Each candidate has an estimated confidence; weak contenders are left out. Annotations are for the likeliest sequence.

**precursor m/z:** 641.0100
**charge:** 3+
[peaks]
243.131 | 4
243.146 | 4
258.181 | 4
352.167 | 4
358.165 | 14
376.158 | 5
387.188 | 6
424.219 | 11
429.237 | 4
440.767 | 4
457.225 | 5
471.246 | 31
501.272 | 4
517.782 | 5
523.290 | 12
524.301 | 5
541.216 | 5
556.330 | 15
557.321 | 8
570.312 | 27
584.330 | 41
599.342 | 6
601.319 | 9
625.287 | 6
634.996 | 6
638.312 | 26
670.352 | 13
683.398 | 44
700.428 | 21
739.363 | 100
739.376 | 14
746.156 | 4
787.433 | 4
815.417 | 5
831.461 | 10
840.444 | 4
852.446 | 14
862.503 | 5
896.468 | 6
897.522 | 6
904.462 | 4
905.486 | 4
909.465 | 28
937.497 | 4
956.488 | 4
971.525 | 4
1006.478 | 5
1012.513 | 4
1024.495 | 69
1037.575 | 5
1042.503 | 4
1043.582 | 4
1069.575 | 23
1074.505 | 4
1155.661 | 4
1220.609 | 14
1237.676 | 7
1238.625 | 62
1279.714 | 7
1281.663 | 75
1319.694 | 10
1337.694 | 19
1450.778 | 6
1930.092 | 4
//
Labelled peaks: {"y3": 424.219, "y4": 523.290, "y5": 638.312, "y6": 739.363, "y7": 852.446, "y8": 909.465, "y9": 1024.495, "y10": 1238.625, "y11": 1337.694, "y12": 1450.778, "y15++": 904.462, "b2": 243.131, "b3": 358.165, "b4": 471.246, "b5": 584.330, "b6": 683.398, "b7": 897.522, "b9": 1069.575, "y2-H2O": 243.146, "y9-H2O": 1006.478, "y10-H2O": 1220.609, "y11-H2O": 1319.694, "a5": 556.330, "internal K[hydroxyisobutyryl]DG": 387.188, "internal VK[hydroxyisobutyryl]D": 429.237}
ID: LEDLIVK[hydroxyisobutyryl]DGLTDVYNK
Probability: 90%
Mods: hydroxyisobutyrylation on K7 | Molecular formula: C86H141N19O30 | Calculated mass: 1920.0092 Da | Mass error: -0.5 ppm | Intensity explained: 64% | Cleavages seen: 13 of 15 | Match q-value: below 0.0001 | Protein's organism: Mus musculus | Residues the ladder does not order: Y14-K16

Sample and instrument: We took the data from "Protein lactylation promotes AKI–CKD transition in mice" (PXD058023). Material from Mus musculus was analysed. Recorded for this sample: material: kidney. Digested with trypsin. The spectra were recorded on timsTOF Pro. Note that fragments of known charge are reported as if singly charged.